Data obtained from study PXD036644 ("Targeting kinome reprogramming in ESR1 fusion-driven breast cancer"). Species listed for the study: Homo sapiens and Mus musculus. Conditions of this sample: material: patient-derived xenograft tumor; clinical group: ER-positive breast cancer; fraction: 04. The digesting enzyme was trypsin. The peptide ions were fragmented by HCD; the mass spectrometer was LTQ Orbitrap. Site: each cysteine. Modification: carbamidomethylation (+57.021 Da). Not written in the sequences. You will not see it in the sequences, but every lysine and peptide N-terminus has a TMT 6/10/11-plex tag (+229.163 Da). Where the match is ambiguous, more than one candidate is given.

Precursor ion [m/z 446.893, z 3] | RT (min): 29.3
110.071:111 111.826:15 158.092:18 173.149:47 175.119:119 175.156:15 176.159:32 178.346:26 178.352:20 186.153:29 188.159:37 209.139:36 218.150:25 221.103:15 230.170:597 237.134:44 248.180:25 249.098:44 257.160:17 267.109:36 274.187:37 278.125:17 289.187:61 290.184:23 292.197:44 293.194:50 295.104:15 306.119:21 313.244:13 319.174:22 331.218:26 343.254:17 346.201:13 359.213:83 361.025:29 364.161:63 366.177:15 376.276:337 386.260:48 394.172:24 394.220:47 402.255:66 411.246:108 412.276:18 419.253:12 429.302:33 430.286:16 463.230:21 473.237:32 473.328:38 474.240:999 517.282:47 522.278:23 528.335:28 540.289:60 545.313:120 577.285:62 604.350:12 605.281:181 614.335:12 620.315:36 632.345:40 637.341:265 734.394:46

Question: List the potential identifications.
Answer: EDMPPEHVR
Posterior probability: 99%

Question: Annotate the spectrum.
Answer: 110.071 H immonium, 158.092 y1-NH3, 175.119 y1, 209.139 internal-HV-CO, 230.170 tag ion, 237.134 internal-HV, 249.098 internal-EH-H2O, 257.160 y2-NH3, 267.109 internal-EH, 274.187 y2, 319.174 y5++, 331.218 a1, 359.213 b1, 364.161 internal-PEH, 366.177 internal-EHV, 394.220 y3-NH3, 411.246 y3, 463.230 internal-PEHV, 474.240 b2, 522.278 y4-H2O, 540.289 y4, 577.285 a3, 605.281 b3, 620.315 y5-NH3, 637.341 y5, 734.394 y6

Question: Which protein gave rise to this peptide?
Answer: Pre-mRNA-processing-splicing factor 8 (PRPF8, Q6P2Q9, Homo sapiens), residues 59 to 67; it is shared, with other genes numbering 1.